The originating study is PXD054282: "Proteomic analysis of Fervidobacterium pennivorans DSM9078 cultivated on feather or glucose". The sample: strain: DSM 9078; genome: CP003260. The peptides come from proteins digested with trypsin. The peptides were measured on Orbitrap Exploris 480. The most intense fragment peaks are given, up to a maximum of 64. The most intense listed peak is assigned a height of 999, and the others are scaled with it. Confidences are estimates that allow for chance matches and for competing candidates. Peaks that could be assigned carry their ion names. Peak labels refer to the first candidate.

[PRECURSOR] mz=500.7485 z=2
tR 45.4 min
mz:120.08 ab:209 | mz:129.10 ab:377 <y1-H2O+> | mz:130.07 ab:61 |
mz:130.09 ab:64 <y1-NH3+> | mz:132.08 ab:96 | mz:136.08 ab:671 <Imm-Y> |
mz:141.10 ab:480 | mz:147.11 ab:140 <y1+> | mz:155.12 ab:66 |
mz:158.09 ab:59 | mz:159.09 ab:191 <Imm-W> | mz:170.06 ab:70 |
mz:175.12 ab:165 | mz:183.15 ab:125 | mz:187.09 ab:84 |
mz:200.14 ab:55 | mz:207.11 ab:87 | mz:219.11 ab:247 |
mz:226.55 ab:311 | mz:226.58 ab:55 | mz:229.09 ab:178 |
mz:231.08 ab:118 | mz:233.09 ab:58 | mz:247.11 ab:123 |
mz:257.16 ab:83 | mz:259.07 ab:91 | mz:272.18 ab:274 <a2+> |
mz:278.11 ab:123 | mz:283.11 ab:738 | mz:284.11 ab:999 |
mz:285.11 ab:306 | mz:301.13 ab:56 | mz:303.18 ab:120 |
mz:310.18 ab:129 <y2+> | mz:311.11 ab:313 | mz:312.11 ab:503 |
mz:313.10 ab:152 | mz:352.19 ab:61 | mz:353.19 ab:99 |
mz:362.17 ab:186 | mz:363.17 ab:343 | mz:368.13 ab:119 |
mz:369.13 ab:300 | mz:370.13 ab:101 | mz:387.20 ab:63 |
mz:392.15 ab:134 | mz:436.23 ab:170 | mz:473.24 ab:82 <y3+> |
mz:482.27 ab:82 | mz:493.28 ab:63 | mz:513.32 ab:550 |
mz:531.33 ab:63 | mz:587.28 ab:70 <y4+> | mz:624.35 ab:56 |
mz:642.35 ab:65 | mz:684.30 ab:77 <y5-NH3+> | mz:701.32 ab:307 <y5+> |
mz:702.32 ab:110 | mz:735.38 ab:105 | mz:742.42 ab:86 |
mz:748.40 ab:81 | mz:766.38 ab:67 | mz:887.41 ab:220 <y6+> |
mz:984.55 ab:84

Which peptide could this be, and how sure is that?
  LWNNYYK, 0.99

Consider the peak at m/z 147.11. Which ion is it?
That's y1+ at m/z 147.11, in other words the last residue (K), charge 1+.